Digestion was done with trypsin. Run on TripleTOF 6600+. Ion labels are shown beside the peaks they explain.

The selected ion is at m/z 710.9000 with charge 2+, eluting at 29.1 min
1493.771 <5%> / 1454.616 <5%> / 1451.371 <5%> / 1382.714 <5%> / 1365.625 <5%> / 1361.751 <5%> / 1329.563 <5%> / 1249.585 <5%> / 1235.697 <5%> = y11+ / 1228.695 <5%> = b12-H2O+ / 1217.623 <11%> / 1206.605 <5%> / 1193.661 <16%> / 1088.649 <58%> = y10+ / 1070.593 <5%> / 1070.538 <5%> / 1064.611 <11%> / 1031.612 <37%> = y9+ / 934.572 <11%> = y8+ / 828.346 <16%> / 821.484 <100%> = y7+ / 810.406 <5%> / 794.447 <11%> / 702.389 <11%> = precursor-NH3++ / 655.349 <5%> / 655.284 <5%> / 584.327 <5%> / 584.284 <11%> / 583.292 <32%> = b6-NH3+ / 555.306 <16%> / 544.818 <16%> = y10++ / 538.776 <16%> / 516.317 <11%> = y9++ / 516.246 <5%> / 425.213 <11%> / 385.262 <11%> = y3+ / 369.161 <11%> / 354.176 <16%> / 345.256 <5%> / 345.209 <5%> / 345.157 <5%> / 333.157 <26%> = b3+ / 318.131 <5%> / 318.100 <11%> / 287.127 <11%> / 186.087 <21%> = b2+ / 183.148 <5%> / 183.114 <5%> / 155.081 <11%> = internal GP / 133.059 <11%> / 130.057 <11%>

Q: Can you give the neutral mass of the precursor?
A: In daltons, 1419.785, from (m/z − 1.00728) × 2.

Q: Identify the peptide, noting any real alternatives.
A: {"ANFGPLPEPIPLR": 0.99}

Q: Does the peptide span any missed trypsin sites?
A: None.

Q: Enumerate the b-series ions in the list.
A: b2 and b3.

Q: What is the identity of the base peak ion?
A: Identity of m/z 821.484: y7+ - the last 7 residues (PEPIPLR), charge 1+.

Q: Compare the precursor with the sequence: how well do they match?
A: The calculated value is m/z 710.9010, and the resulting error is -1.4 ppm.